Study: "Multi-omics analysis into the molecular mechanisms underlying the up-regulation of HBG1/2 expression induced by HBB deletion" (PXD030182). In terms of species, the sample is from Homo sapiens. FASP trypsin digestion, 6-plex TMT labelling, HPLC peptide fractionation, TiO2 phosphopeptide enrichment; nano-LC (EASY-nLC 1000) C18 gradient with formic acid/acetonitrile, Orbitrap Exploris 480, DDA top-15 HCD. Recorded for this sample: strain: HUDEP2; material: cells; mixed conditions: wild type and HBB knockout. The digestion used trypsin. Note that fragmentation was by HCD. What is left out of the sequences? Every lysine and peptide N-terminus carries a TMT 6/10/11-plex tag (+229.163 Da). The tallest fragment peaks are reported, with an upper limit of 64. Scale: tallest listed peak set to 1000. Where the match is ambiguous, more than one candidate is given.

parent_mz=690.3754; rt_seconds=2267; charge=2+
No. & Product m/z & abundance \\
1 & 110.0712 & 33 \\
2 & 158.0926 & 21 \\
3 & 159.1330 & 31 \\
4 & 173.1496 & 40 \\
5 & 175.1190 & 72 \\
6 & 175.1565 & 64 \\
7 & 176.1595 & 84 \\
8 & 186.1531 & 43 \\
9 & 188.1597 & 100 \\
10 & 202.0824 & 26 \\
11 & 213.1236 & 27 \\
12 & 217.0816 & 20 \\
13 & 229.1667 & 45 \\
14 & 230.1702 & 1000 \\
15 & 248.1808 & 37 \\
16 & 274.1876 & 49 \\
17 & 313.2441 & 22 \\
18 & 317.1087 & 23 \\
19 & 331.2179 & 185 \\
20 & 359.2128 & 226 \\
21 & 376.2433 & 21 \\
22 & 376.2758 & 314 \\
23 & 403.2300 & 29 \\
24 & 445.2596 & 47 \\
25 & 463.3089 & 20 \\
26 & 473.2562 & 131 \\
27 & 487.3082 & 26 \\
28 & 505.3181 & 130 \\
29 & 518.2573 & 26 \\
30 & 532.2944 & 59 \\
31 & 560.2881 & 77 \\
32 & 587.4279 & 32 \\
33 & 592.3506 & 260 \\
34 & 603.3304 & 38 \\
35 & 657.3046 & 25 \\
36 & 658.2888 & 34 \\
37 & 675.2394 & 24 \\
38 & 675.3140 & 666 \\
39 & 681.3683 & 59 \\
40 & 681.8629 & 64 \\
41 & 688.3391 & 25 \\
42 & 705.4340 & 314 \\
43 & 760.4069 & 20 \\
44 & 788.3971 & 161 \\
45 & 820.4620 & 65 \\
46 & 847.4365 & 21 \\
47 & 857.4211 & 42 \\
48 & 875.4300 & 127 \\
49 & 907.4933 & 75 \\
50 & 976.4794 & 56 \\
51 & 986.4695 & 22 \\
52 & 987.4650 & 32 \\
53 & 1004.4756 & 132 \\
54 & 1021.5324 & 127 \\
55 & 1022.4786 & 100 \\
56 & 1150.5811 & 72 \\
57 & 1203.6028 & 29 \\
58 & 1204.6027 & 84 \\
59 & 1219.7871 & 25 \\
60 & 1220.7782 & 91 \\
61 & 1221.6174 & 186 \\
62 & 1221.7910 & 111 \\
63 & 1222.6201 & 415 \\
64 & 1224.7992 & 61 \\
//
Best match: ENSDLSEK
P(correct): 0.99
Modified residues: only the fixed ones; Formula: C52[13C]8H100N12[15N]2O22; Calculated mass: 1378.7346 Da; Precursor error: +1.2 ppm; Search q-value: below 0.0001; From protein: Centromere protein F (CENPF, P49454); Protein positions: 1838-1845; Precursor neutral mass: 1378.736 Da; Residues the ladder does not order: none
Matched peaks:
intact tag 230.1702
b4+ 675.3140
y1+ 376.2758
y4+ 705.4340
y3+ 592.3506
b1+ 359.2128
a1+ 331.2179
b5+ 788.3971
b7+ 1004.4756
b2+ 473.2562
y2+ 505.3181
y7+ 1021.5324
b6+ 875.4300
b3+ 560.2881
y6+ 907.4933
y5+ 820.4620
precursor-NH3++ 681.8629
precursor-H2O++ 681.3683
a3+ 532.2944
a7+ 976.4794
a2+ 445.2596
b6-H2O+ 857.4211
b4-NH3+ 658.2888
internal-NS 202.0824
y2-H2O+ 487.3082
b4-H2O+ 657.3046
internal-NSD 317.1087
b7-H2O+ 986.4695
a6+ 847.4365
a5+ 760.4069
internal-SE 217.0816